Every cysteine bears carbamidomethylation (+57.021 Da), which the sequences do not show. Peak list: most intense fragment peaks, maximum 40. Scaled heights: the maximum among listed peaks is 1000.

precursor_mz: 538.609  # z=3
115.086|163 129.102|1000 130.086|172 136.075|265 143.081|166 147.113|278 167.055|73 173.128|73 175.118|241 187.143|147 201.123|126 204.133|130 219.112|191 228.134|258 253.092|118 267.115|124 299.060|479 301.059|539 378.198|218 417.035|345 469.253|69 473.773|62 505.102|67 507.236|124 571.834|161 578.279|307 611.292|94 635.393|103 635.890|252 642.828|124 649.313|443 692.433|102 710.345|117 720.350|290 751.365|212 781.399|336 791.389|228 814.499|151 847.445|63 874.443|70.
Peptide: ITDHDKLAAAAESSGK - 99%
Chemical formula: C67H112N20O26
Share of listed intensity explained: 42%
Backbone bonds with an ion: 10 of 15
Protein's organism: Nasonia vitripennis
Stretches of unproven order: I1-D3, H4-K6
Matched peaks: 129.102 y1-H2O | 130.086 y1-NH3 | 147.113 y1 | 187.143 a2 | 204.133 y2 | 378.198 y4 | 507.236 y5 | 578.279 y6 | 642.828 y13++ | 649.313 y7 | 710.345 b6 | 720.350 y8 | 791.389 y9

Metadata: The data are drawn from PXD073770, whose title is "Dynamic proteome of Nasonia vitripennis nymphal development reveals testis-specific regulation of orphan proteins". Source species: Nasonia vitripennis. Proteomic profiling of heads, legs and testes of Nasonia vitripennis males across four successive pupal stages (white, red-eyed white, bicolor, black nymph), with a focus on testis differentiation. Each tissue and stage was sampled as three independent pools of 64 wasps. The proteins underwent trypsin digestion. Instrument of acquisition: Q Exactive HF.